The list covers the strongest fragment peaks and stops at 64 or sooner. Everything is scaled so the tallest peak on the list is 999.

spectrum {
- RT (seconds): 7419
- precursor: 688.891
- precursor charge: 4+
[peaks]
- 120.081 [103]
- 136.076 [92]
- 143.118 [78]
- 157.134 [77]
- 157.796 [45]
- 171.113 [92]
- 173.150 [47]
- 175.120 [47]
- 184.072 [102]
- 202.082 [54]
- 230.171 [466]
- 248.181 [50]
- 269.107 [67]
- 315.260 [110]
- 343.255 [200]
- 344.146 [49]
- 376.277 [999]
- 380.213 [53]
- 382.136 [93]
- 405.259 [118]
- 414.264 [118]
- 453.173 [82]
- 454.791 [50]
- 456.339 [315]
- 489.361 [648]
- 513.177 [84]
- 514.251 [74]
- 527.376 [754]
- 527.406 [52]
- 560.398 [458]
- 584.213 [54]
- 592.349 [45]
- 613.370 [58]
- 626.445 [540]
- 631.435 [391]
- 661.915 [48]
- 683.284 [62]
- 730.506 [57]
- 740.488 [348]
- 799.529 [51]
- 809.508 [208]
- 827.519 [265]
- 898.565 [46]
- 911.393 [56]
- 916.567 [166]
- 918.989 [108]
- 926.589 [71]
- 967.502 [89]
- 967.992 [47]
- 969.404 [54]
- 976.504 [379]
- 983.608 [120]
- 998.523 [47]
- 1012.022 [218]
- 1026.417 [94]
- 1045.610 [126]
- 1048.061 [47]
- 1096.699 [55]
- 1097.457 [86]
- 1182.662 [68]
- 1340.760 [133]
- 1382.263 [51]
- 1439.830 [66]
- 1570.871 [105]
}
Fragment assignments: 376.277 y1 +K(tmt), 489.361 y2 +L, 560.398 y3 +A, 631.435 y4 +A, 730.506 y5 +V, 916.567 y7 +DA, 1045.610 y8 +E, 1182.662 y9 +H, 343.255 b1 +(tmt)-I, 456.339 b2 +L, 527.376 b3 +A, 626.445 b4 +V, 740.488 b5 +N, 827.519 b6 +S, 926.589 b7 +V, 983.608 b8 +G, 1096.699 b9 +L, 1340.760 b11 +ED, 1439.830 b12 +V, 1570.871 b13 +M, 918.989 b15(2+) +HE, 976.504 b16(2+) +D, 1012.022 b17(2+) +A, 898.565 y7-18, 998.523 y17-17(2+), 809.508 b6-18, 967.502 b16-18(2+), 967.992 b16-17(2+), 315.260 a1, 799.529 a6, 143.118 internal AV-28, 171.113 internal AV, 184.072 internal NS-18, 202.082 internal NS, 269.107 internal MH, 344.146 internal EDV, 382.136 internal HED, 453.173 internal HEDA, 513.177 internal MHED, 230.171 cleaved tag
Match: (tmt)-ILAVNSVGLEDVMHEDAVAALK(tmt) (confident)
Share of listed intensity explained: 84%
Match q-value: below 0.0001
Neutral mass: 2751.535 Da
Order not fixed by the main ion series: E10-D11

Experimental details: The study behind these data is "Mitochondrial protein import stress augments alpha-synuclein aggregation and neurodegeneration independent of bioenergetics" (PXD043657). The biological material was derived from Mus musculus. Conditions of this sample: material: spinal cord, Triton X-100 insoluble fraction; extract: 0.5% Triton X-100 insoluble fraction. Enzymatic digestion was performed using trypsin. Mass spectrometer: Orbitrap Fusion Lumos.